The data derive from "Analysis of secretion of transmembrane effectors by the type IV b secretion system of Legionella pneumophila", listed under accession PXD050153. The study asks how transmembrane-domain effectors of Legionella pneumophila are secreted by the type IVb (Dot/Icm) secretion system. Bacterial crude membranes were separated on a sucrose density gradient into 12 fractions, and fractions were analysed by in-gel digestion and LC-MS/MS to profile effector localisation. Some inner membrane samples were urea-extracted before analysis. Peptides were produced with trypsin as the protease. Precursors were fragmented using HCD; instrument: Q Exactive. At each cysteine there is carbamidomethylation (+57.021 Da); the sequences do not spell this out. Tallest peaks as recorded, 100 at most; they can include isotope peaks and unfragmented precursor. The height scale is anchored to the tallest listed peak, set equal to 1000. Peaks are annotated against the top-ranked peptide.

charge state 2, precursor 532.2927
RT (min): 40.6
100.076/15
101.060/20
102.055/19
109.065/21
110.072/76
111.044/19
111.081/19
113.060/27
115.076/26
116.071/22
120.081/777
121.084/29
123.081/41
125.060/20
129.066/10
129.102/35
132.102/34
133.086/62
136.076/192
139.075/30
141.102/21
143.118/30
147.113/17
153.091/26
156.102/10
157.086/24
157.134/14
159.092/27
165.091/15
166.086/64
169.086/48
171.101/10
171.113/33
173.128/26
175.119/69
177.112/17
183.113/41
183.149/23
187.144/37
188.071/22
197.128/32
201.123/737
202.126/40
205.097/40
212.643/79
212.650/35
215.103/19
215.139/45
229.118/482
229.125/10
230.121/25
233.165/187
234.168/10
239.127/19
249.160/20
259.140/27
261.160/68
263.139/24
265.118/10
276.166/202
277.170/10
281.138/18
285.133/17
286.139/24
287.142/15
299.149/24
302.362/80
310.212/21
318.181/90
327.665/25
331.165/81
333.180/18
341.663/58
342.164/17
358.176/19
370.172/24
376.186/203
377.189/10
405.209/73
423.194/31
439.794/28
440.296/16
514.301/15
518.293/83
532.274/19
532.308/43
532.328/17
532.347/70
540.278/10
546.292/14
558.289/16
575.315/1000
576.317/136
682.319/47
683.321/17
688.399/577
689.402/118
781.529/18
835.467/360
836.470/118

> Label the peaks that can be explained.
Imm-E (102.06), Imm-F (120.08), Imm-F iso1 (121.08), int LG-CO (143.12), int LG (171.11), y1+ (175.12), a2+ (201.12), a2+ iso1 (202.13), b2+ (229.12), b2+ iso1 (230.12), int LF-CO (233.17), int LF-CO iso1 (234.17), y2-NH3+ (259.14), int LF (261.16), y2+ (276.17), y2+ iso1 (277.17), int FLG (318.18), b3-H2O+ (358.18), b3+ (376.19), b3+ iso1 (377.19), y3+ (405.21), y4+ (518.29), b5+ (546.29), y5-NH3+ (558.29), y5+ (575.32), y5+ iso1 (576.32), y6+ (688.40), y6+ iso1 (689.40), y7+ (835.47), y7+ iso1 (836.47)

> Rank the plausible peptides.
  DLFLGLETR - 0.99

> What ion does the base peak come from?
The peak at m/z 575.315 is the ion y5+, which here means the last 5 residues (GLETR), charge 1+.